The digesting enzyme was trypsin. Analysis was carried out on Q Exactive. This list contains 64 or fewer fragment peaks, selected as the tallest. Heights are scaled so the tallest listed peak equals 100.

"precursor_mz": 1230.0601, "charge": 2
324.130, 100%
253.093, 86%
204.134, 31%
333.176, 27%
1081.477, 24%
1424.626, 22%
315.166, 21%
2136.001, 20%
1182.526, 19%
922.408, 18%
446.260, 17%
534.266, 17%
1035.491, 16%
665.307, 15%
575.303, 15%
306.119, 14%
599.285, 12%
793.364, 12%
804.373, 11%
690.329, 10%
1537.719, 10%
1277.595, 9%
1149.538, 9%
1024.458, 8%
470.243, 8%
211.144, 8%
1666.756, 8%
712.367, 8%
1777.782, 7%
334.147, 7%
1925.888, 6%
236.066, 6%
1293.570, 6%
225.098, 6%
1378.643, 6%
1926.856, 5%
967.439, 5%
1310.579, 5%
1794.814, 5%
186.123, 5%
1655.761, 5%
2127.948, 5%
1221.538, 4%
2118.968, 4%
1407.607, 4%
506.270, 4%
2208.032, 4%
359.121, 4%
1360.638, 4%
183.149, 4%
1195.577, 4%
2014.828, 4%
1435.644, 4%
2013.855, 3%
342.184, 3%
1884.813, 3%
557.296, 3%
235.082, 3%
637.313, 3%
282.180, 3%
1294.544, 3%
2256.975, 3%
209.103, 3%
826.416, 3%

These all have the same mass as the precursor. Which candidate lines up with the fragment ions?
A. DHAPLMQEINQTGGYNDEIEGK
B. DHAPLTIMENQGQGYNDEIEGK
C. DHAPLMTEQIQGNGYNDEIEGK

DHAPLMQEINQTGGYNDEIEGK, choice A. Match counts for b and y ions: 28 for A, 17 for B and 19 for C.

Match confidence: 99%
Identified fragments:
internal-PL-CO: 183.149
y2-H2O+: 186.123
y2+: 204.134
internal-HA: 209.103
internal-PL: 211.144
a2+: 225.098
b2-H2O+: 235.082
b2+: 253.093
internal-APL: 282.180
b3-H2O+: 306.119
y3-H2O+: 315.166
b3+: 324.130
y3+: 333.176
internal-PLM: 342.184
internal-NDE: 359.121
y4+: 446.260
internal-PLMQ: 470.243
a5+: 506.270
b5+: 534.266
y5-H2O+: 557.296
y5+: 575.303
internal-PLMQE: 599.285
a6+: 637.313
b6+: 665.307
y6+: 690.329
internal-PLMQEI: 712.367
b7+: 793.364
y7+: 804.373
b8+: 922.408
y8+: 967.439
y9+: 1024.458
b9+: 1035.491
y10+: 1081.477
b10+: 1149.538
y11+: 1182.526
parent-NH3++: 1221.538
b11+: 1277.595
y12-NH3+: 1293.570
y12+: 1310.579
b12-H2O+: 1360.638
b12+: 1378.643
y13-NH3+: 1407.607
y13+: 1424.626
y14+: 1537.719
y15+: 1666.756
y16-NH3+: 1777.782
y16+: 1794.814
b17+: 1884.813
b18+: 2013.855
y19-NH3+: 2118.968
y19+: 2136.001